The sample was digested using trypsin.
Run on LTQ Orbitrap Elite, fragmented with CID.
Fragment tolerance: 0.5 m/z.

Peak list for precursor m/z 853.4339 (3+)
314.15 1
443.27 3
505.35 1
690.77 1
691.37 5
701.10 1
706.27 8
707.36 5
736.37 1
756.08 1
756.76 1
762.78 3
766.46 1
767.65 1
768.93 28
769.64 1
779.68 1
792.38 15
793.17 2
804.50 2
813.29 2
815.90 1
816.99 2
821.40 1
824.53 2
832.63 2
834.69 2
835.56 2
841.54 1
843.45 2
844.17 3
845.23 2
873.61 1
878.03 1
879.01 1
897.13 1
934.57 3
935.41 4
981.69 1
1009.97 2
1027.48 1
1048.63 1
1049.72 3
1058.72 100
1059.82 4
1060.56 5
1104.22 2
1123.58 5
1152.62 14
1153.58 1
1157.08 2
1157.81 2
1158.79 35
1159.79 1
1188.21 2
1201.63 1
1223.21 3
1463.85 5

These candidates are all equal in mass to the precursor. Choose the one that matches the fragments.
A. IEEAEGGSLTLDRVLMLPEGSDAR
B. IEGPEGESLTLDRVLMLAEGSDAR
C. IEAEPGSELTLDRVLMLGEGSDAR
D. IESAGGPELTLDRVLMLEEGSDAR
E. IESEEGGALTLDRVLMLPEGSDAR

Candidate C: IEAEPGSELTLDRVLMLGEGSDAR.

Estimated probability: 99%
Assignments:
691.37  y7+
804.50  y8+
935.41  y9+
1009.97  y19++
1058.72  y20++
1158.79  y22++
1223.21  y23++
443.27  b4+
934.57  b17++
1157.08  b22++
1049.72  y20-H2O++